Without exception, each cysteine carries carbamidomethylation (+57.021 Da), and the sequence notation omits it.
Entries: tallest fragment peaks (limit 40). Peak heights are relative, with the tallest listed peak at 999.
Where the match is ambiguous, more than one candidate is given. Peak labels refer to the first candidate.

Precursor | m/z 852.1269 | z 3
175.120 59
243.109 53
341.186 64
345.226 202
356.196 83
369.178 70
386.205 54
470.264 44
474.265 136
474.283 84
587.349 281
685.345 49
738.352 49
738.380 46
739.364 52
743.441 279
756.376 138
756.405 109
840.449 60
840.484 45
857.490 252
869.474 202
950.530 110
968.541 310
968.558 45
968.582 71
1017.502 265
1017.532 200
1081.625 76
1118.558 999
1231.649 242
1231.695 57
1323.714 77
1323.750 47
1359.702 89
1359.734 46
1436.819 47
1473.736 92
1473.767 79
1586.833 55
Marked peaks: y_1 175.120; y_3 345.226; y_4 474.265; y_5 587.349; y_7 743.441; y_8 857.490; y_9 1017.502; y_10 1118.558; y_11 1231.649; y_12 1359.702; y_13 1473.736; y_14 1586.833; b_4 386.205; b_7 685.345; b_8 756.376; b_9 869.474; b_10 968.541; b_11 1081.625; b_13 1323.714; b_14 1436.819; y_8-NH3 840.449; b_4-NH3 369.178; b_8-H2O 738.380; b_8-NH3 739.364; b_10-H2O 950.530; int. NQ 243.109
ID: QSGLIDAALVLNQLTCNGVLEGIR
Confidence: very high, 99%
PTMs: only the fixed ones
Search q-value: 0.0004
Precursor neutral mass: 2553.359 Da

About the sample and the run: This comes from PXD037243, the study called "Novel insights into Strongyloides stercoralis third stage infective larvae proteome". Species sampled: Strongyloides stercoralis. 10,000 iL3 lysed in RapiGest/TEAB with sonication; reduced (TCEP), alkylated (iodoacetamide), trypsin-digested, C18 cleanup. Micro-LC (Halo C18) and nano-LC (PepMap C18) with TripleTOF 5600+ DDA; searched with ProteinPilot/Mascot against S. stercoralis UniProt. Sample conditions: material: infective third-stage larvae (iL3); time: 3 days agar plate culture; extract: RapiGest SF in TEAB lysate, tryptic digest. Proteolysis was carried out with trypsin. Spectrometer: TripleTOF 5600.